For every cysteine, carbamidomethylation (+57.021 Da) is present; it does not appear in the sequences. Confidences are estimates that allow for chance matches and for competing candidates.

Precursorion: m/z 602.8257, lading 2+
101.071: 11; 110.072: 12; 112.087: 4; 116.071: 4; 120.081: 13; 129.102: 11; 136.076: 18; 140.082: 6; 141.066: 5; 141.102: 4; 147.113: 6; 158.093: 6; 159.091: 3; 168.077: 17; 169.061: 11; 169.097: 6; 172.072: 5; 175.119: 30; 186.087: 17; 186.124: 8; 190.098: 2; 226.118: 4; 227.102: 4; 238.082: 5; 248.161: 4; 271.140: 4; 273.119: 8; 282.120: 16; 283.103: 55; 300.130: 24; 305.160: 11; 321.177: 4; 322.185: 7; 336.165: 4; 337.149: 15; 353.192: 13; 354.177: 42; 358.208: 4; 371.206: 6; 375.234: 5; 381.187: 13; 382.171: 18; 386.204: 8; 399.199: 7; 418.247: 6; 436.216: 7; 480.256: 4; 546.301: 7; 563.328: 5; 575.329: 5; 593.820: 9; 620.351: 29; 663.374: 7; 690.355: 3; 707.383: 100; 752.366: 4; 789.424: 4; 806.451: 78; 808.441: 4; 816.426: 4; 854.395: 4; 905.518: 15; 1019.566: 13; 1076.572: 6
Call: QGNVVSGGALFR
Chance of being right: 0.99
Modifications: none
Theoretical neutral mass: 1203.6360 Da
Precursor error: +0.7 ppm
Backbone bonds with an ion: 8 of 11
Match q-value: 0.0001
Species: Neurospora crassa
Measured neutral mass: 1203.637 Da
Order not fixed by the main ion series: Q1-G2, G8-L10
Interpreted peaks: 101.07: a1, 112.09: Imm-R-17, 120.08: Imm-F, 158.09: a2, 168.08: b2-18, 169.06: b2-17, 172.07: GN internal, 175.12: y1, 186.09: b2, 271.14: GNV internal, 273.12: SGGA internal, 282.12: b3-18, 283.10: b3-17, 300.13: b3, 305.16: y2-17, 322.19: y2, 371.21: a4, 381.19: b4-18, 382.17: b4-17, 399.20: b4, 418.25: y3-17, 480.26: b5-18, 546.30: y5-17, 563.33: y5, 593.82: p-18(2+), 620.35: y6, 690.36: y7-17, 707.38: y7, 752.37: b9-18, 789.42: y8-17, 806.45: y8, 905.52: y9, 1019.57: y10

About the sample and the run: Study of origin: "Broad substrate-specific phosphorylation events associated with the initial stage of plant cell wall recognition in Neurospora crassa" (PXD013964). The material is from Neurospora crassa. Recorded for this sample: strain: FGSC 2489; genotype: wild type; medium: Vogel's salts, pre-grown on 2% sucrose; treatment: glucomannodextrins; dose: 2 mM; time: 2 minute. The protein sample was treated with trypsin for digestion. Spectra were acquired on Q Exactive.